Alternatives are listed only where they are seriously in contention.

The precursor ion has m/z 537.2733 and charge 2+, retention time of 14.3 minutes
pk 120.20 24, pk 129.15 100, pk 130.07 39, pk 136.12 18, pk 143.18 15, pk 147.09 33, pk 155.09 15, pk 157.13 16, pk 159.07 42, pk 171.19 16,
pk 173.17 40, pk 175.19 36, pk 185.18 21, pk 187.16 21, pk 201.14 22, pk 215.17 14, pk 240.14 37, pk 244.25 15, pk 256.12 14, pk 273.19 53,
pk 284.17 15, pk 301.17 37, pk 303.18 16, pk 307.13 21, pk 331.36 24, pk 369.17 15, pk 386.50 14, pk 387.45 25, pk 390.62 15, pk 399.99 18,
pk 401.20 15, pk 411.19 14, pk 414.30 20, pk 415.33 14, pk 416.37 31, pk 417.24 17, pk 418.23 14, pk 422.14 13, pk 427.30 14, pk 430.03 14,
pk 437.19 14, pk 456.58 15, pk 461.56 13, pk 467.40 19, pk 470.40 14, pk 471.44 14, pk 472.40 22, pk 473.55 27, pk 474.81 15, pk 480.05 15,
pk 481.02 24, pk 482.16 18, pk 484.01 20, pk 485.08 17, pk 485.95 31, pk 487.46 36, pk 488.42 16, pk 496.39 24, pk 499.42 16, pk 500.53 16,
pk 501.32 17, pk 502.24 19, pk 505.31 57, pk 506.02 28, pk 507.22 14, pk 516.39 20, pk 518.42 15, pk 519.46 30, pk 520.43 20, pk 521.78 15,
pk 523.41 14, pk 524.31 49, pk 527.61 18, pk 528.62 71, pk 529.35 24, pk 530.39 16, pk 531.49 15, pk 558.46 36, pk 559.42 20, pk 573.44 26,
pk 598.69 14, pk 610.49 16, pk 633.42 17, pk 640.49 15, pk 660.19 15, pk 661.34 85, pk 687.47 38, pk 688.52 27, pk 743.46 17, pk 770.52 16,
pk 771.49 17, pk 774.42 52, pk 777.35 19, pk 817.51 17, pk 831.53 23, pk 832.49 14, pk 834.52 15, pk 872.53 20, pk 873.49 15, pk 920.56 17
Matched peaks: prec-H2O^2 at 528.62, y6 at 687.47, b2 at 240.14, y5 at 558.46, y1 at 175.19, y4 at 487.46, y3 at 416.37, b4 at 516.39, b7 at 771.49, y7-NH3 at 817.51, y2 at 303.18, y7 at 834.52, b3-H2O at 369.17, y4-NH3 at 470.40
Plausible peptides:
1. [Gln->pyro-Glu]-QKM[Oxidation]EAALQR - 99%
Formula: C44H76N14O15S
Mass error: -1.4 ppm
Explained intensity: 17%
Backbone bonds with an ion: 7 of 8
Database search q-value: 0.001
Order taken from the database: Q1-K2

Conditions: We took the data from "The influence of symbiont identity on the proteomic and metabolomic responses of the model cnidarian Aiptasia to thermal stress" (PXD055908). This one is from Exaiptasia diaphana. Sample conditions: material: host tissue fraction (symbionts removed). Proteins were digested with trypsin. Instrument: Orbitrap Fusion Lumos (fragmentation by HCD). Fragment tolerance: 0.5 m/z.